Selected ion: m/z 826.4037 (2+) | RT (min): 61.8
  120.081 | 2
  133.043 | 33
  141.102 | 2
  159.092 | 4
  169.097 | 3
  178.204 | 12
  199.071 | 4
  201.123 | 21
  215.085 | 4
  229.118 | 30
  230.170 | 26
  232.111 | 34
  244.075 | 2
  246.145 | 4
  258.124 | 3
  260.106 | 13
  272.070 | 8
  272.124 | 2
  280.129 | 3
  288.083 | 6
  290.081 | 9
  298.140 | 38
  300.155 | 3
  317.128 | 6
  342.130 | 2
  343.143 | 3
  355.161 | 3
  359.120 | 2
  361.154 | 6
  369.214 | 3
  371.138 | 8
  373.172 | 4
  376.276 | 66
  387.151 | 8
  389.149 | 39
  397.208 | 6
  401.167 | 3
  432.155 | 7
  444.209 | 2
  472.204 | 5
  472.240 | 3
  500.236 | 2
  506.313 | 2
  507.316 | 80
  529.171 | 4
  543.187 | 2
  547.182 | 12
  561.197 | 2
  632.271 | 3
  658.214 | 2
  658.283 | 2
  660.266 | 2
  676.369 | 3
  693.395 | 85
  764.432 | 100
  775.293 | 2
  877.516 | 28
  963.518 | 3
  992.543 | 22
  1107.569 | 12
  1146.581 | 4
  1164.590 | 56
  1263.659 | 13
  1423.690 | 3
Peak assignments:
376.276,y1+ +K(+229.16)
507.316,y2+ +M
693.395,y3+ +W
764.432,y4+ +A
877.516,y5+ +I
992.543,y6+ +D
1107.569,y7+ +D
1164.590,y8+ +G
1263.659,y9+ +V
1423.690,y10+ +C(+57.02)
229.118,b2+ +VE
389.149,b3+ +C(+57.02)
660.266,b6+ +VGD
775.293,b7+ +D
676.369,y3-NH3+
1146.581,y8-H2O+
371.138,b3-H2O+
201.123,a2+
361.154,a3+
632.271,a6+
232.111,int C(+57.02)V-CO
258.124,int AW
260.106,int C(+57.02)V
272.070,int EC(+57.02)-H2O
272.124,int VGD
288.083,int GDD
290.081,int EC(+57.02)
300.155,int DIA
317.128,int C(+57.02)VG
387.151,int VGDD
401.167,int GDDI
432.155,int C(+57.02)VGD
133.043,imm C(cam)
159.092,imm W
230.170,whole tag
Possible identities:
- VEC(+57.02)VGDDIAWMK(+229.16)	99%
Modifications: carbamidomethylation on C3 and a TMT 6/10/11-plex tag on K12; Chemical formula: C69[13C]4H115N16[15N]O22S2; Mass error: -1.2 ppm; Backbone bonds with an ion: 10 of 11; Protein match: Phosphoenolpyruvate carboxykinase, cytosolic [GTP] (Pck1, Q9Z2V4); Species: Mus musculus; Observed mass: 1650.793 Da; Order taken from the database: V1-E2

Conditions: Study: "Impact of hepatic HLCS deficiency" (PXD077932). Source species: Mus musculus. Digestion of the proteins employed trypsin. Setup: Orbitrap Fusion Lumos, HCD.